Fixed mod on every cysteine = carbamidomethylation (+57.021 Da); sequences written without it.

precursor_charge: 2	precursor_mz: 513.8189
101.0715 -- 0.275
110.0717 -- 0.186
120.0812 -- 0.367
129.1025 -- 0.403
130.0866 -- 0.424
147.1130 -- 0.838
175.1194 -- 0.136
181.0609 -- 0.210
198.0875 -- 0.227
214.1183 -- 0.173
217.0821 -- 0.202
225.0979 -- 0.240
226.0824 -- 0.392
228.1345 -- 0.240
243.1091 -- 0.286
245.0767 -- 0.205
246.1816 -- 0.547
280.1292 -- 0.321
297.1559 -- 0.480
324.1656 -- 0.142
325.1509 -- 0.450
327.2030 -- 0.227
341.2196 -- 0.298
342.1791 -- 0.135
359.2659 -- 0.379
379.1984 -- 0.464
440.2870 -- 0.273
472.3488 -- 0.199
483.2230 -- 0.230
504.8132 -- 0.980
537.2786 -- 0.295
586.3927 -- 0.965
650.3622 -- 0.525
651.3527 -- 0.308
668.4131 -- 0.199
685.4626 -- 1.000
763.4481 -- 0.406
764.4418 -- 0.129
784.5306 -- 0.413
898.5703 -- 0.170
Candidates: {"QNVVNILVK": 0.99}
Mods: none
Elemental formula: C46H83N13O13
Calculated mass: 1025.6233 Da
Error: -0.1 ppm
Matched intensity: 77%
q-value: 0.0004
Protein match: Tudor domain-containing protein 7 (TDRD7, E1C3S7)
Protein positions: 336-344
Protein's organism: Gallus gallus
Measured neutral mass: 1025.623 Da
Order not fixed by the main ion series: none
Fragment annotation: y1 = 147.1130; y2 = 246.1816; y3 = 359.2659; y4 = 472.3488; y5 = 586.3927; y6 = 685.4626; y7 = 784.5306; y8 = 898.5703; b2 = 243.1091; b3 = 342.1791; y1-18 = 129.1025; y1-17 = 130.0866; b2-18 = 225.0979; b2-17 = 226.0824; b3-18 = 324.1656; b3-17 = 325.1509; b5-18 = 537.2786; b6-18 = 650.3622; b6-17 = 651.3527; b7-18 = 763.4481; a1 = 101.0715; parent-18^2 = 504.8132; internal NV = 214.1183; internal NI = 228.1345; internal VNI = 327.2030; internal NIL = 341.2196; internal VNIL = 440.2870

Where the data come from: A survey of the proteomes of about 100 taxonomically diverse organisms from all kingdoms of life (bacteria, archaea, protists, fungi, plants, animals), measured with one standardized workflow using a microstructured chromatography column. Eukaryotic digests were split into 8 high-pH reversed-phase fractions, while prokaryotes were measured as single runs. The data are used to compare proteome composition across species and to train peptide property prediction. Automated in-StageTip (PreOmics iST) lysis, reduction and alkylation at 95 °C, trypsin/LysC digestion; eukaryotic peptides fractionated into 8 high-pH reversed-phase fractions; nanoLC on uPAC micropillar columns, label-free DDA on Q Exactive HF-X. Conditions of this sample: organism: Gallus gallus; fraction: high-pH fraction 7. Protein digestion was performed with trypsin. Precursor fragmentation: HCD.